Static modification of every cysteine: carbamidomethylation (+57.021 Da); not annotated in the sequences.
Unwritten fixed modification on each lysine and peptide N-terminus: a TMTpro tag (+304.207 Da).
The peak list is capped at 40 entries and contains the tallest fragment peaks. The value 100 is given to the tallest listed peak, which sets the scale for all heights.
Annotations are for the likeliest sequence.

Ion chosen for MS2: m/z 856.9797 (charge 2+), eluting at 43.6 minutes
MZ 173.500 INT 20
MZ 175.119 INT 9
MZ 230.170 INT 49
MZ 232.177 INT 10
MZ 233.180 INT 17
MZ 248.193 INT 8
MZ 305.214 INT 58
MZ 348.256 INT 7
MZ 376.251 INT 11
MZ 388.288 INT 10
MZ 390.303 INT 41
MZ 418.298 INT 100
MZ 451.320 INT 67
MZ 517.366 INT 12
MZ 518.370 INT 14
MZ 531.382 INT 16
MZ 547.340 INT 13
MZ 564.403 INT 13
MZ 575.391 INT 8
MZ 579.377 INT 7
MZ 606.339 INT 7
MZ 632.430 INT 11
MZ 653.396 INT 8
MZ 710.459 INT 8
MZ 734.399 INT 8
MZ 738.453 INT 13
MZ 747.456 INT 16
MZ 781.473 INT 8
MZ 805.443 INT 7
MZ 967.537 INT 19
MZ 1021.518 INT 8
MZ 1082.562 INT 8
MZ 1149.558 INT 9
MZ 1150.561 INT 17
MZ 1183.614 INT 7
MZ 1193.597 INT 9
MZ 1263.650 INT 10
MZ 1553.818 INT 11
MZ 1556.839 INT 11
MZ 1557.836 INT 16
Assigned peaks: y1 +K (451.320), y2 +I (564.403), b1 +L (418.298), b2 +E (547.340), b7 (1149.558), a1 (390.303), tag ion (305.214)
Sequences that fit: {"LEQESEEIK": 0.95}
Monoisotopic mass: 1711.9489 Da; Precursor error: -2.4 ppm; Explained intensity: 43%; Protein's organism: Rattus norvegicus; Residues whose order the peaks leave open: Q3-E7

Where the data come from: Origin (species): Rattus norvegicus. Sample conditions: material: whole brain. Digestion protease: trypsin. MS/MS on Orbitrap Fusion, fragmentation by HCD.